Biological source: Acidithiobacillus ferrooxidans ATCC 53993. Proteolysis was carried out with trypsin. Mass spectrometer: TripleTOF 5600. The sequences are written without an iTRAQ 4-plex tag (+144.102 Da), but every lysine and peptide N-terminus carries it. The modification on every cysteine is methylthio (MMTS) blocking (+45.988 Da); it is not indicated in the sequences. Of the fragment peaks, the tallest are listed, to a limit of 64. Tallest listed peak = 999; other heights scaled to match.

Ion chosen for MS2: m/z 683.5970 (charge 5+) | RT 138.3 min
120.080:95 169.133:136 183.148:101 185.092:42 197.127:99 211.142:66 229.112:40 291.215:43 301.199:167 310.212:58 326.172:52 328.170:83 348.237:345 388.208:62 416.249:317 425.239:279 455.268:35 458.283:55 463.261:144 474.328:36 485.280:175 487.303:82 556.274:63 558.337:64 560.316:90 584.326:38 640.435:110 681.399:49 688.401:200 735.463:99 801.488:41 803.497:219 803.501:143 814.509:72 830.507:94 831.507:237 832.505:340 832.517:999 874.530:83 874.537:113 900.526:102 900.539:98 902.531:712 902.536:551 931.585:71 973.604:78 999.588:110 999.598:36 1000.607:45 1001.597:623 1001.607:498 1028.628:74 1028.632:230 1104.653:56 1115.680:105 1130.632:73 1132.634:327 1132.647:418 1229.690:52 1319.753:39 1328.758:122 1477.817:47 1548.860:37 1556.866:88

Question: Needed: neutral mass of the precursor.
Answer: Computed: 3412.949 Da. Method: (m/z − 1.00728) × 5.

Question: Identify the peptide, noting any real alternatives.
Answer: KGPPYAVMPVIDPIVAGTGFSPVPKDGK - 99%

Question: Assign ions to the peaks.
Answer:
  120.080 immonium F
  169.133 internal-PV-28
  183.148 internal-PI-28
  185.092 internal-SP
  197.127 internal-PV
  211.142 internal-PI
  291.215 y1
  310.212 internal-PVI
  326.172 internal-IDP
  328.170 internal-VMP
  348.237 y2
  416.249 b5^2+
  425.239 internal-PVID
  463.261 y3
  474.328 b2
  558.337 y8^2+
  735.463 y4
  803.501 a5
  814.509 y5-18
  831.507 b5
  832.517 y5
  874.537 a6
  902.536 b6
  931.585 y6
  973.604 a7
  1001.607 b7
  1028.632 y7
  1104.653 a8
  1115.680 y8
  1132.647 b8
  1229.690 b9
  1319.753 y10
  1328.758 b10
  1477.817 y12
  1548.860 y13
  1556.866 b12